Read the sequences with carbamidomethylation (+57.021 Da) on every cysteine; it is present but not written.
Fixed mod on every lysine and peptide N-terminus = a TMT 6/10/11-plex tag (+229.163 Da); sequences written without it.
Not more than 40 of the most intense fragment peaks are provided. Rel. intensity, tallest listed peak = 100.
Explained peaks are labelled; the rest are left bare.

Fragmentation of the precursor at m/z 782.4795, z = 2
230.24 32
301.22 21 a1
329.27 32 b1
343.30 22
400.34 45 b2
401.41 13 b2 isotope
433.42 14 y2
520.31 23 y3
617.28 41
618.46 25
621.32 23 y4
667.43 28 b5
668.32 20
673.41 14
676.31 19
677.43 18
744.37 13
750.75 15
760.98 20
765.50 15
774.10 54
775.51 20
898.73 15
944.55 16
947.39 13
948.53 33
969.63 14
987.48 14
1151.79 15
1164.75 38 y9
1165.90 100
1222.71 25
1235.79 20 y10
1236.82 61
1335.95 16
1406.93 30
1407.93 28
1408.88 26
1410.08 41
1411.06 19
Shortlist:
1. VAPVAIYTSGK, 99%
Share of listed intensity explained: 25% | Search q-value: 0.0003 | Organism: Paratrimastix pyriformis | Measured neutral mass: 1562.944 Da

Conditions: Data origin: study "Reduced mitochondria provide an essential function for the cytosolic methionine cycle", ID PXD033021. Derived from Paratrimastix pyriformis. The sample: material: cells; tmt channels: differential centrifugation subcellular fractions (LOPIT). Enzyme: trypsin. Instrument = Orbitrap Fusion; fragmentation = CID. Fragment tolerance: 0.5 m/z.